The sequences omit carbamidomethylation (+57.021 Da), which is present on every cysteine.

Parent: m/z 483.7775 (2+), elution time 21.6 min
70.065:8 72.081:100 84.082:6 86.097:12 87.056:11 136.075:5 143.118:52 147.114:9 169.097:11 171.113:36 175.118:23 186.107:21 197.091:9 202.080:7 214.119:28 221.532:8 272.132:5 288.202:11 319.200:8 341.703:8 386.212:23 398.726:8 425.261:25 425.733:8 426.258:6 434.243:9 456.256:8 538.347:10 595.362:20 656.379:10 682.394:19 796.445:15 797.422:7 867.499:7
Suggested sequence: VANSGIHIR 99%
Mods: none | Elemental formula: C41H71N15O12 | Precursor error: -0.2 ppm | Explained intensity: 68% | Bond coverage: 8 of 8 | From protein: SPFH domain/Band 7 family (SP_2156, A0A0H2US83) | Residues the ladder does not order: none
Identified fragments: 72.081 [Imm-V]; 86.097 [Imm-L/I]; 87.056 [Imm-N]; 143.118 [a2]; 171.113 [b2]; 175.118 [y1]; 202.080 [internal NS]; 288.202 [y2]; 341.703 [y6 2+]; 398.726 [y7 2+]; 425.261 [y3]; 425.733 [y8-NH3 2+]; 434.243 [y8 2+]; 538.347 [y4]; 595.362 [y5]; 682.394 [y6]; 796.445 [y7]

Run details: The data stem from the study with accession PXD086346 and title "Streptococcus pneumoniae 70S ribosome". The biological source of the sample is Streptococcus pneumoniae TIGR4. Recorded for this sample: strain: TIGR4; material: purified 70S ribosome; genotype: wild type; extract: in-gel trypsin digest, three gel slices. Digestion enzyme: trypsin. Acquired on Q Exactive HF.